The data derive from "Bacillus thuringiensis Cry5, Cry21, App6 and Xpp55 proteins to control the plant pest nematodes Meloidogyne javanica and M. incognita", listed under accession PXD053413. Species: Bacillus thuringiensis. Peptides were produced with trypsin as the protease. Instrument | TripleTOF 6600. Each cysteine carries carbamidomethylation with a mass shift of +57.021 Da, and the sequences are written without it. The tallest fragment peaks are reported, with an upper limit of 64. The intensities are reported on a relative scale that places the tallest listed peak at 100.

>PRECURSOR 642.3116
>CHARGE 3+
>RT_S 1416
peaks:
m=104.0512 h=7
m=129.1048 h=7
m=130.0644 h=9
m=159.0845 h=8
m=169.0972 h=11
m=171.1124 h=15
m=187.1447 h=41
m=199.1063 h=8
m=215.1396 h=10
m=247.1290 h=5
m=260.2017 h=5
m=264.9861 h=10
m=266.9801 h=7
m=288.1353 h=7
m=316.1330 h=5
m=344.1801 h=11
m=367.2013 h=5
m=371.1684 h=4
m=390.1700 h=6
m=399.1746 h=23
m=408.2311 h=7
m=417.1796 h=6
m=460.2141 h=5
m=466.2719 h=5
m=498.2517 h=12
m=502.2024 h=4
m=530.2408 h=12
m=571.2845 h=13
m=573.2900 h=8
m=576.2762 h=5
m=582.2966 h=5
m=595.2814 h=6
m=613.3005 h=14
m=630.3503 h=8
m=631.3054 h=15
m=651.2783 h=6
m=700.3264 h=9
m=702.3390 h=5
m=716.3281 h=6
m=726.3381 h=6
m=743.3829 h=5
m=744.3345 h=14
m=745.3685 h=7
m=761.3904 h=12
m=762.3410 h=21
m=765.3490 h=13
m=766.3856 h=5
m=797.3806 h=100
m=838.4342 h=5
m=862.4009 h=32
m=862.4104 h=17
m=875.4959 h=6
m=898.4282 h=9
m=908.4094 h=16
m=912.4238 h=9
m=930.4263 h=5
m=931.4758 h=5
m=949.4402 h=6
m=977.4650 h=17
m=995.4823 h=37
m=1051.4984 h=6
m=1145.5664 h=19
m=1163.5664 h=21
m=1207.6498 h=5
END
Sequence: TLEWTMPAPTPEYNFK
Confidence: 0.99
PTMs: none; Molecular formula: C90H129N19O26S; Precursor mass error: +2.7 ppm; Share of listed intensity explained: 60%; Neutral mass: 1923.913 Da; Order not shown by the fragments: W4-T5, P7-A8, N14-K16
Identified fragments: M immonium (104.05); int PA (169.10); int PT-CO (171.11); a2 (187.14); int PT (199.11); b2 (215.14); int WT (288.14); b3 (344.18); y3 (408.23); y8²⁺ (498.25); y4 (571.28); y10-H2O²⁺ (573.29); y10²⁺ (582.30); b5-H2O (613.30); b5 (631.31); int PEYNF (651.28); y5 (700.33); b6-H2O (744.33); b6 (762.34); y6 (797.38); y7 (898.43); y15²⁺ (912.42); b8 (930.43); y8-H2O (977.47); y8 (995.48); y10-H2O (1145.57); y10 (1163.57)